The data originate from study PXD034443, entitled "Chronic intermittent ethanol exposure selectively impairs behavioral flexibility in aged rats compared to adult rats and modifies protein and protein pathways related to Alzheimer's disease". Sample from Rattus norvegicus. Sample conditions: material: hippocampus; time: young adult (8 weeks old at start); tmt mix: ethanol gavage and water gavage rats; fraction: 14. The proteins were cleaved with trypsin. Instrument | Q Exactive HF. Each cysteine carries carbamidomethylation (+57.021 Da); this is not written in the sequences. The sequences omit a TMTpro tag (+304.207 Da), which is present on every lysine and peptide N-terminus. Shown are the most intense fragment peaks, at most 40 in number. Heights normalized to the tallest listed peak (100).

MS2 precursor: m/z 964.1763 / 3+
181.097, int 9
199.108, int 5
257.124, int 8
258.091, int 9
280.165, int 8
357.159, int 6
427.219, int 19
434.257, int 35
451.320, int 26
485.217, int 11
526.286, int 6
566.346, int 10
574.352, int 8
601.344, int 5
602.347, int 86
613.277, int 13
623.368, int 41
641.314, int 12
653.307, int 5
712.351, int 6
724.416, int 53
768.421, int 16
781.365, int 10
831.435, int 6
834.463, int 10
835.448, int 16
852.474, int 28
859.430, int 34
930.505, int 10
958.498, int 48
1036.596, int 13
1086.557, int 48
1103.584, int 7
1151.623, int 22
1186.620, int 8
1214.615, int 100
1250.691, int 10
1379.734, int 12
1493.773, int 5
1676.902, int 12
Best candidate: EPAPCVQQPTVEVN(deam)ALQTGDK
Assignment confidence: very strong, 99%
Close rivals: none close
Theoretical neutral mass: 2889.5039 Da; Intensity explained: 93%; Bonds covered: 15 of 20; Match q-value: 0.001; Organism: Rattus norvegicus; Neutral mass: 2889.507 Da
Labelled peaks: b8 (1214.62), b3 (602.35), y4 (724.42), b6 (958.50), b7 (1086.56), y3 (623.37), b1 (434.26), b5 (859.43), y5 (852.47), y1 (451.32), y8 (1151.62), int. PTVE (427.22), y5-NH3 (835.45), y7 (1036.60), int. PCVQQ (613.28), y13 (1676.90), y10 (1379.73), int. PTVEVN(deam) (641.31), int. PCVQ (485.22), y5-H2O (834.46), y2 (566.35), a6 (930.51), y9 (1250.69), int. PC (258.09), int. PT-H2O (181.10), a8 (1186.62), int. QQ (257.12), a3 (574.35), int. PCV (357.16), int. PTVEV (526.29), a5 (831.44), b11-H2O (1493.77), int. PT (199.11), int. PAPCVQ (653.31)